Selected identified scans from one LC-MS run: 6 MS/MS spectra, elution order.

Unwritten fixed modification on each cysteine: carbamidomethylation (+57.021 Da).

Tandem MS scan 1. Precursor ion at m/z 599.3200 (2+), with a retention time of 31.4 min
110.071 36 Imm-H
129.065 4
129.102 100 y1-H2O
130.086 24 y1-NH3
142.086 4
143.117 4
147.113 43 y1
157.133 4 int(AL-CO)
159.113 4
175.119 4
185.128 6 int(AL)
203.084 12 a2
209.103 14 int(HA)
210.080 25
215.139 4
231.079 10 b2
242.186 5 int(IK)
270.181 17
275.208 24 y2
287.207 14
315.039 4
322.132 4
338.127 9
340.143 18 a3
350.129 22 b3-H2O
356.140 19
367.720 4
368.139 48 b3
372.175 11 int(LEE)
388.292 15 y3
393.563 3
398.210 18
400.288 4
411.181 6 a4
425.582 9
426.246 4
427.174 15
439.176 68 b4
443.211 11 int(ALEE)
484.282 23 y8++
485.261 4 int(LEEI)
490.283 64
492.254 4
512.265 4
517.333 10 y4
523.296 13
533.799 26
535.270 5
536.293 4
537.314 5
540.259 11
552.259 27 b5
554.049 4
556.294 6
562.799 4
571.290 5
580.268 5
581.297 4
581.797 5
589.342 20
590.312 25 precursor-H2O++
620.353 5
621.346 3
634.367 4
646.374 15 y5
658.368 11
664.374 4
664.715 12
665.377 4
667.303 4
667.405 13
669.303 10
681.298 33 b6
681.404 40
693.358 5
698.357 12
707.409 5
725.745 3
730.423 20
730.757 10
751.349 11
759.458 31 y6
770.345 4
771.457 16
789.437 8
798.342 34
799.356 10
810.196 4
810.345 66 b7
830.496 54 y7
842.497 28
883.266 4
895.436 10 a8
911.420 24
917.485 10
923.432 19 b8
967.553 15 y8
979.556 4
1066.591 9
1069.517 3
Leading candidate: [+42.0106]-MGHALEEIKK 0.99
Modifications: acetylation on the N-terminus | Taxon: Homo sapiens | Neutral mass: 1196.625 Da

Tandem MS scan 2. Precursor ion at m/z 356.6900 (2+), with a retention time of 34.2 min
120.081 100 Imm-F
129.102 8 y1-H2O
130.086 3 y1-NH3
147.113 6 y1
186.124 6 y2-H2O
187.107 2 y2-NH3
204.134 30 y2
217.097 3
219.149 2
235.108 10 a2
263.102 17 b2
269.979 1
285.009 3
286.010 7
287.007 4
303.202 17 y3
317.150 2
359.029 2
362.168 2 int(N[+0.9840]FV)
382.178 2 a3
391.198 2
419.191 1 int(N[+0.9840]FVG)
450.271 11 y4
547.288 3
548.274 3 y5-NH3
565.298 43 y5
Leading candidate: FN[+0.9840]FVGK 0.90
Modifications: deamidation on N2 | Neutral mass: 711.365 Da

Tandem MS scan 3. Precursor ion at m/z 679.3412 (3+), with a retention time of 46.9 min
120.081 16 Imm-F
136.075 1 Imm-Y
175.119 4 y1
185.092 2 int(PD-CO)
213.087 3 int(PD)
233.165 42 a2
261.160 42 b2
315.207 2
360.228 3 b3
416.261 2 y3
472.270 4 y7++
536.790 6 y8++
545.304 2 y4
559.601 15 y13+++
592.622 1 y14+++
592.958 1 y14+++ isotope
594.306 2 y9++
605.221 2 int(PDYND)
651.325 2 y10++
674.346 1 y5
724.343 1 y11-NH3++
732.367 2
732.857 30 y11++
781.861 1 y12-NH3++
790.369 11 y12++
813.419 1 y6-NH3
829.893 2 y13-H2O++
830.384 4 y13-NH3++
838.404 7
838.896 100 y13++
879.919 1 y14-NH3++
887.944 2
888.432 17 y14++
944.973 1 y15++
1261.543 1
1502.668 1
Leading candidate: FLVPDYNDEIRQ[+0.9840]EQLR 0.99
Modifications: deamidation on Q12 | Taxon: Homo sapiens | Neutral mass: 2035.002 Da

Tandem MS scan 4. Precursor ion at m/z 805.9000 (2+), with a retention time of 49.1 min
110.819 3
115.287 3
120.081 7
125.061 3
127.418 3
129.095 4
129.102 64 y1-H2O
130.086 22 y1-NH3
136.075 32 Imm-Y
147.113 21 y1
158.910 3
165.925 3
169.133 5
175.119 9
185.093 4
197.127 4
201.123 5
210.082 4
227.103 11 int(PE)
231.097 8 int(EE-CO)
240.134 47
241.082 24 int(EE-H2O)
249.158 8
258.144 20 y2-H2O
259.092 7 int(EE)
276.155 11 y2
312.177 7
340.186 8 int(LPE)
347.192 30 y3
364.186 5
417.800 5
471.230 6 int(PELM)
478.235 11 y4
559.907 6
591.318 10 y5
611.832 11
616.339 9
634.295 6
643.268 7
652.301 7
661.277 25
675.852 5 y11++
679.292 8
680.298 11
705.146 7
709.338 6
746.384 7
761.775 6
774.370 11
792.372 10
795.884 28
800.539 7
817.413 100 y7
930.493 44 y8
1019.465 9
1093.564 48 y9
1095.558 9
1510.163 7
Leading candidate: MEEKYLPELMAEK 0.90
Modifications: none | Taxon: Homo sapiens | Neutral mass: 1609.785 Da

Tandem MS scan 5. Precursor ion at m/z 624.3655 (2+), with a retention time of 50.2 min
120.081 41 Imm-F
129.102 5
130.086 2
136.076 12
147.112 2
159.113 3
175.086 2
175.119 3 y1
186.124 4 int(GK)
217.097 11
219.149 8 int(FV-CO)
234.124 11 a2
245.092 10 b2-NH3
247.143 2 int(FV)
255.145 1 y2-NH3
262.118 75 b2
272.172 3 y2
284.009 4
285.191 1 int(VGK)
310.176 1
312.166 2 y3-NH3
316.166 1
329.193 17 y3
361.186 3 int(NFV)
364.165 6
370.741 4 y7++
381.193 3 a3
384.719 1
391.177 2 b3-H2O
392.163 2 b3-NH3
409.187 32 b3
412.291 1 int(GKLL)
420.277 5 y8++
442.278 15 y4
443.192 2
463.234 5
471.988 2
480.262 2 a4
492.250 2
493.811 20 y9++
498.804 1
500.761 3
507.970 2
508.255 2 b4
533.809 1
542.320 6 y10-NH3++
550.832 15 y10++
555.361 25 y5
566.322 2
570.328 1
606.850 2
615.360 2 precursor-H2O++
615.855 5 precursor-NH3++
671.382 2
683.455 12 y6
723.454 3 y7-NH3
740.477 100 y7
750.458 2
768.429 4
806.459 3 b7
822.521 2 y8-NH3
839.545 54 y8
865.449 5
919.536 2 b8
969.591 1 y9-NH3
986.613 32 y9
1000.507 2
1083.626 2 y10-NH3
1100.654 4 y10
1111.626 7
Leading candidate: FNFVGKLLGPR 0.99
Modifications: none | Neutral mass: 1246.716 Da

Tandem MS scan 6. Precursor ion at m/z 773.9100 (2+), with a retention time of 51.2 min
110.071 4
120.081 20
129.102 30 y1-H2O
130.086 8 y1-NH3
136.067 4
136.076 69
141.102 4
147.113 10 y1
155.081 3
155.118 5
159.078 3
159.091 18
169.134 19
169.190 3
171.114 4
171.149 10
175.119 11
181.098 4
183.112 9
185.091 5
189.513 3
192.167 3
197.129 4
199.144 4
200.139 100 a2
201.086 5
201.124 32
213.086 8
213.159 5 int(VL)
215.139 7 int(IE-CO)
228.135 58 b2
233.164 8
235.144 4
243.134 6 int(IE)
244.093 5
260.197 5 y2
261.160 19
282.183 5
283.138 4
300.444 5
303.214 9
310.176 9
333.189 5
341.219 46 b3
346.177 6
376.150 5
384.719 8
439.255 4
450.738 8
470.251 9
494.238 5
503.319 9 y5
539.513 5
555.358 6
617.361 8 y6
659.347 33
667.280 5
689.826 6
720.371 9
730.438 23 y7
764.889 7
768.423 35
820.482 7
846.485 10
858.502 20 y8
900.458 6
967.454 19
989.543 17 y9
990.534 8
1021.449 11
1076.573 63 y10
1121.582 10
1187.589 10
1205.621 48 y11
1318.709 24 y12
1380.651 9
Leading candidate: NLIESMQINGSVLK via the M+1 peak 0.90
Modifications: none | Taxon: Homo sapiens | Neutral mass: 1545.805 Da (M+1 peak)

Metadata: The sample originates from Homo sapiens. Enzyme used for proteolysis: trypsin. Acquired with HCD fragmentation.